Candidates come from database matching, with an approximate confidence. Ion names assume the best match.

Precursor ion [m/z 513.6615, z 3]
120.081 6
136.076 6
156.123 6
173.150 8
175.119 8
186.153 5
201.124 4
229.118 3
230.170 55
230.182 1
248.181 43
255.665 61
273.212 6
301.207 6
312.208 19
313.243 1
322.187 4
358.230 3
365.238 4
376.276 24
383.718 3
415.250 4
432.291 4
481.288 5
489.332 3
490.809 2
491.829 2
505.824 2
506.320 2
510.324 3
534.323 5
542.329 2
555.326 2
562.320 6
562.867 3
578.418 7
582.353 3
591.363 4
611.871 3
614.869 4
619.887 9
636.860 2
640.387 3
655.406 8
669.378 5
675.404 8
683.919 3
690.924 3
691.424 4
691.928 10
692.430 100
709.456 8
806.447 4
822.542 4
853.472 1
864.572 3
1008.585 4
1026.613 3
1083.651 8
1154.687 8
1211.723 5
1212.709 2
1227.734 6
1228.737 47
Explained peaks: 376.28 is y1, 864.57 is y3, 489.33 is y4^2, 562.87 is y5^2, 619.89 is y7^2, 301.21 is b1, 358.23 is b2, 415.25 is b3, 562.32 is b4, 675.40 is b5, 806.45 is b6, 582.35 is b7^2, 273.21 is a1, 534.32 is a4, 120.08 is imm. F, 230.17 is whole tag
Best match: [TMT6plex]-AGGFLMK[TMT6plex]K[TMT6plex] [strong]
Modified residues: a TMT 6/10/11-plex tag on the N-terminus, a TMT 6/10/11-plex tag on K7 and a TMT 6/10/11-plex tag on K8 | Molecular formula: C63[13C]12H126N13[15N]3O15S | Calculated mass: 1537.9623 Da | Error: +0.2 ppm | Explained intensity: 25% | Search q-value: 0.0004 | Source protein: Phosphoglycerate kinase 1 (PGK1, P00558) | Protein positions: 185-192 | Organism: Homo sapiens | Residues whose order the peaks leave open: none

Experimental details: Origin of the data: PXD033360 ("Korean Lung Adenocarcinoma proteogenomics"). Source species: Homo sapiens. Sample conditions: material: lung tissue; clinical group: never-smoker lung adenocarcinoma without EGFR or ALK alteration; extract: tryptic peptides, high-pH reversed-phase fraction, global proteome; fraction: 8. The protease here was trypsin. Instrument used: Q Exactive. Fragmentation used: HCD.